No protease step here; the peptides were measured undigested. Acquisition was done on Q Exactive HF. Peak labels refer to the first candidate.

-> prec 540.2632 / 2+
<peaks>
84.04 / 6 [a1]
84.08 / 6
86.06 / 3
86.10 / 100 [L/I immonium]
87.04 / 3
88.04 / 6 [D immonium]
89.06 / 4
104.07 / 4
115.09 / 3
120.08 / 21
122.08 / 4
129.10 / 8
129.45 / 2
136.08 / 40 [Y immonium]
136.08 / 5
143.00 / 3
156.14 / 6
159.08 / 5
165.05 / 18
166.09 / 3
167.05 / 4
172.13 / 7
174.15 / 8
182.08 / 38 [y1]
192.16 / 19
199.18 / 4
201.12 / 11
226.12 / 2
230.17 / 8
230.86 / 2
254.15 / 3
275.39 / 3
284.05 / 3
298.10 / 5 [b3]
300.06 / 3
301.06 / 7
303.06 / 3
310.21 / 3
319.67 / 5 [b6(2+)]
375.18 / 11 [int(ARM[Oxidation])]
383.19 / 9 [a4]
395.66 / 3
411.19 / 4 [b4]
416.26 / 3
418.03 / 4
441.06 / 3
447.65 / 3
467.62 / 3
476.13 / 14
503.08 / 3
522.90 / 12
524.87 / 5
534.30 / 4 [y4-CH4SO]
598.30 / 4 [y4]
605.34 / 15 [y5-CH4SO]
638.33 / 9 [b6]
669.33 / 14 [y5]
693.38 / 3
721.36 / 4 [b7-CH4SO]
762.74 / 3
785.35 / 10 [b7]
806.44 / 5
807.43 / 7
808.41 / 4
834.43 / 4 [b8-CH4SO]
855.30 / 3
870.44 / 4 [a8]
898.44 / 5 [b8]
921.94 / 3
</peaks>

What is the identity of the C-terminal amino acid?
Tyrosine, i.e. Y.

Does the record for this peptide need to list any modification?
Yes, the peptide has cyclisation to pyroglutamate on the N-terminus and oxidation on M7.

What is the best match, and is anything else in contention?
[Gln->pyro-Glu]-QADIARM[Oxidation]LY
Confidence: 99%